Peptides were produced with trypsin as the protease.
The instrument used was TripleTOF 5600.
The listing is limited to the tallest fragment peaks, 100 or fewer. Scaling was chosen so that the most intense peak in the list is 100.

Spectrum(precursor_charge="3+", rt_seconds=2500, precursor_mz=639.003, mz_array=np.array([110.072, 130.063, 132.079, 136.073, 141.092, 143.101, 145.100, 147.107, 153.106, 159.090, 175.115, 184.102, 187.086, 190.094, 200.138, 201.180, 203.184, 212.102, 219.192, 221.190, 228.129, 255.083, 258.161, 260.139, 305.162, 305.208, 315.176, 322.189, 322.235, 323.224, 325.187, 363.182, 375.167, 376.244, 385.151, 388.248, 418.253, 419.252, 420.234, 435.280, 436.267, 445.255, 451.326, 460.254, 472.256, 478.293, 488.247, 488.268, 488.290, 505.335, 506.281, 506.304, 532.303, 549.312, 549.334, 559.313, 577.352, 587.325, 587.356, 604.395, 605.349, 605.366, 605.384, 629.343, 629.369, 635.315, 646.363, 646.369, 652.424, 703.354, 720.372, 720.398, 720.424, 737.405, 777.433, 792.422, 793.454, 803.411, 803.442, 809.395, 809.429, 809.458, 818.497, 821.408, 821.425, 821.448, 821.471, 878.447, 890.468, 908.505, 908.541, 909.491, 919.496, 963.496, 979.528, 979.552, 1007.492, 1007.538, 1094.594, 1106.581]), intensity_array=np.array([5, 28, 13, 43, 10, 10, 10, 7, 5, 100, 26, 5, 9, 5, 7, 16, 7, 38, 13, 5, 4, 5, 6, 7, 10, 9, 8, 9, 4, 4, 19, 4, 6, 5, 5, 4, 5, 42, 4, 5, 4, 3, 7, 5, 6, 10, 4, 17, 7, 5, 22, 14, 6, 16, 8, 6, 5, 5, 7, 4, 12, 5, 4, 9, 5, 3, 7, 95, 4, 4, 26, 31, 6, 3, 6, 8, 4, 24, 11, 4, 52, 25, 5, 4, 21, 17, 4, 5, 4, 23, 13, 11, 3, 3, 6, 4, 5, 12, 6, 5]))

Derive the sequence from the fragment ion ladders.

The 3+ precursor at m/z 639.003 corresponds to a neutral mass of 1913.987 Da.

Take water plus a proton (19.018) as the start and read the y series from the C-terminus:
y1 175.115: +156.097 = R
y2 322.189: +147.074 = F
y3 435.280: +113.091 = L/I
y4 549.312: +114.032 = N
y5 646.369: +97.057 = P
y6 809.429: +163.060 = Y
y7 908.505: +99.076 = V
y8 1094.594: +186.089 = W
Delta (MH+ - last y): 820.40 = a gap of unknown composition

b ions in order from the N-terminus, measured from a proton (1.007):
b1 419.252: +418.245 = N with the terminal +304.21
b2 506.281: +87.029 = S
b3 605.349: +99.068 = V
b4 720.372: +115.023 = D
b5 821.425: +101.053 = T
b6 1007.492: +186.067 = W

The assignment is [iTRAQ8plex]-NSVDTWVYPNLFR, and calculation gives its mass as 1913.994 Da. Note that the steps do not separate L from I.

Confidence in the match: confident
Peak annotations:
136.07	Y immonium
159.09	W immonium
175.12	y1
212.10	int. PN
305.16	y2-NH3
315.18	y5-NH3^2
322.19	y2
325.19	int. PNL
375.17	int. YPN
418.25	y3-NH3
419.25	b1
435.28	y3
472.26	int. PNLF
478.29	a2
488.25	int. YPNL
488.27	b2-H2O
506.28	b2
549.31	y4
577.35	a3
587.36	b3-H2O
605.35	b3
629.34	y5-NH3
646.37	y5
703.35	b4-NH3
720.37	b4
803.41	b5-H2O
809.43	y6
821.43	b5
908.51	y7
1007.49	b6
1094.59	y8
1106.58	b7